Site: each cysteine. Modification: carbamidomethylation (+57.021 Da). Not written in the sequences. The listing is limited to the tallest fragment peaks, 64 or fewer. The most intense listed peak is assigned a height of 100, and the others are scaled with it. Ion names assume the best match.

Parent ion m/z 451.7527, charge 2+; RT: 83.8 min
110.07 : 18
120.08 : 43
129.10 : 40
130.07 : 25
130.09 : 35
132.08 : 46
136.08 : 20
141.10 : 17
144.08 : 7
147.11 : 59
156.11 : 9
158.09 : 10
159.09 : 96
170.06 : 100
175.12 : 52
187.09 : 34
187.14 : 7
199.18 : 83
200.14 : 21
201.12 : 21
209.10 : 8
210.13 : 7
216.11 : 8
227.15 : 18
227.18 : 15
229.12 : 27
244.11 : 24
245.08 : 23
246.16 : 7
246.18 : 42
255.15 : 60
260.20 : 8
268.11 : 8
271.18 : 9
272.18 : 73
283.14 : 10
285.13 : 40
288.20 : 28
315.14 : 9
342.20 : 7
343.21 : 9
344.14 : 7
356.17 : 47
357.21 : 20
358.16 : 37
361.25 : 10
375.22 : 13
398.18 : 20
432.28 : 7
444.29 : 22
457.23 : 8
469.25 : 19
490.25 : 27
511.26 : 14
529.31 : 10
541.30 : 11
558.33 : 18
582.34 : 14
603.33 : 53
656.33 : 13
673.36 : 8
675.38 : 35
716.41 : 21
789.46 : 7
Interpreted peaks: 147.11 is y1 +K, 260.20 is y2 +I, 375.22 is y3 +D, 490.25 is y4 +D, 603.33 is y5 +L, 716.41 is y6 +L, 129.10 is y1-H2O, 130.09 is y1-NH3, 357.21 is y3-H2O, 272.18 is a2, 342.20 is internal LLD, 344.14 is internal LDD, 457.23 is internal LLDD, 159.09 is imm W
Sequence: WLLDDIK
Posterior probability: 0.50
Runners-up: WLIDDIK, 0.50
Precursor neutral mass: 901.491 Da

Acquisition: Protease used: trypsin. The spectra come from Q Exactive, and fragmentation was by HCD.